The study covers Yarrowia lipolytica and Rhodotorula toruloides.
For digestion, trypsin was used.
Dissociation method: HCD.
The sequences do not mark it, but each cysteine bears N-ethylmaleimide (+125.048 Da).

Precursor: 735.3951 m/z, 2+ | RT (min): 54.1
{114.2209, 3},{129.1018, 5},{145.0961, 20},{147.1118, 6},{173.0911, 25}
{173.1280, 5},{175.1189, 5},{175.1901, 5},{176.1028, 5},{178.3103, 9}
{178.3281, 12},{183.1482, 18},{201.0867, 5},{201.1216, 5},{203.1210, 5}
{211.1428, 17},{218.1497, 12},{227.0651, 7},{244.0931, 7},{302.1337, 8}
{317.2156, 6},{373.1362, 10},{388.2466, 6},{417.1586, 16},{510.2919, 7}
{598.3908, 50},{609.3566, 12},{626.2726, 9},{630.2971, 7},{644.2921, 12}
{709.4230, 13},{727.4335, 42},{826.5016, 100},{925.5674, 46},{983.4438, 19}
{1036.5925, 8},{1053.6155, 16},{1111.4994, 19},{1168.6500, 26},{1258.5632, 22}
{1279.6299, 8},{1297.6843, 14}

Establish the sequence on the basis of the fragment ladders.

Precursor m/z = 735.3951, charge = 2+, neutral mass = 1468.776 Da.

y series, read from the C-terminus, starting from water plus a proton (19.018):
y1 147.1118: +128.0940 = K
y2 218.1497: +71.0379 = A
y3 317.2156: +99.0659 = V
y4 388.2466: +71.0310 = A
y6 598.3908: +210.1442 = a mass that would fit L/I + P
y7 727.4335: +129.0427 = E
y8 826.5016: +99.0681 = V
y9 925.5674: +99.0658 = V
y10 1053.6155: +128.0481 = Q
y11 1168.6500: +115.0345 = D
y12 1297.6843: +129.0343 = E
From the end of the y ladder to the whole peptide (MH+): 172.10 = a mass that would fit A + T

The b ions, taken from the N-terminus, build up from a proton (1.007):
b2 173.0911: +172.0838 = a mass that would fit A + T
b3 302.1337: +129.0426 = E
b4 417.1586: +115.0249 = D
b6 644.2921: +227.1335 = a mass that would fit A + R, or L/I + N, or Q + V

Combined: (172.0838 Da)EDQVVE(210.1442 Da)AVAK. These steps give only the mass of each gap.

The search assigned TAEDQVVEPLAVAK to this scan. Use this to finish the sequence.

TA accounts for the 172.0838 gap (calc. 172.085).
PL accounts for the 210.1442 gap (calc. 210.137).
The peptide's calculated mass is 1468.777 Da.

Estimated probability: 0.99
Fragment annotation:
m/z 129.1018: y1-18
m/z 145.0961: a2
m/z 147.1118: y1
m/z 173.0911: b2
m/z 183.1482: int. PL-28
m/z 201.0867: int. AE
m/z 201.1216: y2-17
m/z 211.1428: int. PL
m/z 218.1497: y2
m/z 244.0931: int. DQ
m/z 302.1337: b3
m/z 317.2156: y3
m/z 373.1362: int. EDQ
m/z 388.2466: y4
m/z 417.1586: b4
m/z 598.3908: y6
m/z 626.2726: b6-18
m/z 644.2921: b6
m/z 709.4230: y7-18
m/z 727.4335: y7
m/z 826.5016: y8
m/z 925.5674: y9
m/z 1036.5925: y10-17
m/z 1053.6155: y10
m/z 1168.6500: y11
m/z 1297.6843: y12